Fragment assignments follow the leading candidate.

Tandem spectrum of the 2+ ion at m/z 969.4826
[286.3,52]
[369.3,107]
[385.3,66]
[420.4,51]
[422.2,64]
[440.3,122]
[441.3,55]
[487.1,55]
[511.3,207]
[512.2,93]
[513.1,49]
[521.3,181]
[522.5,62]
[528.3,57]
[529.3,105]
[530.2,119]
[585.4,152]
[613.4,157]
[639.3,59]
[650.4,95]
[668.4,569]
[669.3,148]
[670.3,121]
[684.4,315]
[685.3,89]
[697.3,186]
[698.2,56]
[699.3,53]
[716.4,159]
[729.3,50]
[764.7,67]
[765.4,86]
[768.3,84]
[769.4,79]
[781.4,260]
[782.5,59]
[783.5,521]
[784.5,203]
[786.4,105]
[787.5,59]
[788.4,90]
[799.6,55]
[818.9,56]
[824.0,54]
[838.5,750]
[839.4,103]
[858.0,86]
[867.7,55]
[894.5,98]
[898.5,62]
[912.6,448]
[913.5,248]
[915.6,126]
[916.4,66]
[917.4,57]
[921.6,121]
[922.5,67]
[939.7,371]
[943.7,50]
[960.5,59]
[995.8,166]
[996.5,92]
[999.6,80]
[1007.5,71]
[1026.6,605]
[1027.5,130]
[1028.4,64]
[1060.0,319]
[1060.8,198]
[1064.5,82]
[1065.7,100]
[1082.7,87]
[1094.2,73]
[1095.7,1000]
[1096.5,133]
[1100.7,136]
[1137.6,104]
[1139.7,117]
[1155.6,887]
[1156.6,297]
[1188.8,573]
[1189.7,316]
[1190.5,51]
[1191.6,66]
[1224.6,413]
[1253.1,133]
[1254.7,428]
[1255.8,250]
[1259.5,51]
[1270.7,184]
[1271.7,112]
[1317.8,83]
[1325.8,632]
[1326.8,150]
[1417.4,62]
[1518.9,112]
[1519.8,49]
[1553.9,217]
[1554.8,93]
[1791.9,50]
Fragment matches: 286.3 [b3] | 385.3 [b4] | 420.4 [y4] | 521.3 [y5] | 522.5 [y5 M+1] | 585.4 [a6] | 613.4 [b6] | 650.4 [y6-H2O] | 668.4 [y6] | 669.3 [y6 M+1] | 684.4 [b7] | 685.3 [b7 M+1] | 781.4 [y7] | 782.5 [y7 M+1] | 783.5 [b8] | 784.5 [b8 M+1] | 838.5 [y8] | 839.4 [y8 M+1] | 894.5 [b9-H2O] | 912.6 [b9] | 913.5 [b9 M+1] | 921.6 [y9-H2O] | 939.7 [y9] | 960.5 [precursor-H2O²⁺] | 999.6 [b10] | 1026.6 [y10] | 1027.5 [y10 M+1] | 1082.7 [b11-H2O] | 1100.7 [b11] | 1137.6 [y11-H2O] | 1139.7 [b12-H2O] | 1155.6 [y11] | 1156.6 [y11 M+1] | 1254.7 [y12] | 1255.8 [y12 M+1] | 1270.7 [b13] | 1271.7 [b13 M+1] | 1325.8 [y13] | 1326.8 [y13 M+1] | 1518.9 [b15] | 1519.8 [b15 M+1] | 1553.9 [y15] | 1554.8 [y15 M+1] | 1791.9 [b18]
Top hit: DLGVDIAVESTGLFTDGTK
Certainty: probable, 90%
Elemental formula: C84H136N20O32; Calculated mass: 1936.9630 Da; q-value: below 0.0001; Source protein: Glyceraldehyde-3-phosphate dehydrogenase (H641_06730, U1EWK7); Protein positions: 88-106; Taxon: Cutibacterium granulosum; Neutral mass: 1936.951 Da

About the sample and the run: Sample from Cutibacterium granulosum DSM 20700. Proteins were cut into peptides with trypsin. MS instrument: Orbitrap Fusion Lumos | fragmentation: CID. The fragment scans are low resolution (about ±0.5 m/z).